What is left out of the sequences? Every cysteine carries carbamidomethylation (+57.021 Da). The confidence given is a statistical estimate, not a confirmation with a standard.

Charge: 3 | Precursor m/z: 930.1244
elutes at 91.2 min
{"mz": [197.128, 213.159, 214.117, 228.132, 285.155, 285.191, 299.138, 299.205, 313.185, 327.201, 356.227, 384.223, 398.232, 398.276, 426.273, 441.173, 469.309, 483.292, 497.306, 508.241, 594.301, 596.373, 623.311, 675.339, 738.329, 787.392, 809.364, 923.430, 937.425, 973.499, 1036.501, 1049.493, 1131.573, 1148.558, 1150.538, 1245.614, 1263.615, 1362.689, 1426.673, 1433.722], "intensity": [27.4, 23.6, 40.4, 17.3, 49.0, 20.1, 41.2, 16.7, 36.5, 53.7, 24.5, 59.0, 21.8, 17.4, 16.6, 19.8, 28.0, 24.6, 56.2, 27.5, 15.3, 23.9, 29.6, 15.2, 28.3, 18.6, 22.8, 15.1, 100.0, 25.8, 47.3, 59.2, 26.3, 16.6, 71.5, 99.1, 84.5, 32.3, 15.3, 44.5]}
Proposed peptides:
1) YYNVVFHIGSTYVPVSDETVEELK: about even
Peak identities: a2 = 299.138; int. NVV = 313.185; b3 = 441.173; y11(2+) = 623.311; b7 = 923.430; y9 = 1049.493; y10 = 1148.558; y11 = 1245.614; b11-H2O = 1263.615; b12-H2O = 1426.673
Another precursor seems to contribute: IVGGVAVINVGAATETEMK/2 at m/z 930.00, with b2 = 213.159; b4 = 327.201; b6 = 497.306; y4 = 508.241; b7 = 596.373; y6 = 738.329; y7 = 809.364; y9 = 937.425; y11 = 1150.538; y13 = 1362.689; y14 = 1433.722

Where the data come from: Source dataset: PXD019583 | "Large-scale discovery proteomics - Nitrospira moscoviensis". Sample organism: Nitrospira moscoviensis. Recorded for this sample: run type: fraction series; strain: M-1; genome: NZ_CP011801.1; material: cells; medium: NOB mineral salts medium with nitrite; setting: membrane bioreactor, steady state; extract: soluble protein fraction, high pH reversed-phase fractionated; fraction: high pH fraction 6. Digestion protease: trypsin. Acquisition was done on Q Exactive.